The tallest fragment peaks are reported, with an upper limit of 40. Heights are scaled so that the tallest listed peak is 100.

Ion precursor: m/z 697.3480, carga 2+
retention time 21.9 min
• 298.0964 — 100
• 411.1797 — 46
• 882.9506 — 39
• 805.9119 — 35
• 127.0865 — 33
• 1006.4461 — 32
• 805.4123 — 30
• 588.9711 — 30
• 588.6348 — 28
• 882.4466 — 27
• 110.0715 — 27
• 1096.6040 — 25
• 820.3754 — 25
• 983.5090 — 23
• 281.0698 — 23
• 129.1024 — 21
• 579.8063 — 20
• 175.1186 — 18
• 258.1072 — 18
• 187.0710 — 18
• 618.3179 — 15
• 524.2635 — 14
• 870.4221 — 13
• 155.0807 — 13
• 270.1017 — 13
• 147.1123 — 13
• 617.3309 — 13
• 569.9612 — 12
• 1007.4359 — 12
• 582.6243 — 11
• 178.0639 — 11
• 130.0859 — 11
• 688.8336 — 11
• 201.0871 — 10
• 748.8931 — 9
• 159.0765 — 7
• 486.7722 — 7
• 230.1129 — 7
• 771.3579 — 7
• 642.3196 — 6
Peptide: C[Carbamidomethyl]HLLVEHETQK (prob. 0.99)
PTMs: carbamidomethylation on C1; Formula: C59H96N18O19S; Calculated monoisotopic mass: 1392.6820 Da; Mass error: -0.4 ppm; Neutral mass: 1392.681 Da; Stretches of unproven order: H7-Q10
Assignments: 147.11: y1 | 642.32: y5 | 771.36: y6 | 870.42: y7 | 983.51: y8 | 1096.60: y9 | 617.33: y10^2+ | 298.10: b2 | 411.18: b3 | 524.26: b4 | 129.10: y1-H2O | 130.09: y1-NH3 | 270.10: a2 | 688.83: parent-NH3^2+ | 110.07: immonium H

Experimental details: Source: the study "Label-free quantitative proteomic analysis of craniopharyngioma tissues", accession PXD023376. This one is from Homo sapiens. Recorded for this sample: material: tumor tissue; clinical group: adamantinomatous craniopharyngioma. The digestion used trypsin. The instrument in this experiment was Q Exactive Plus; ions were fragmented by HCD.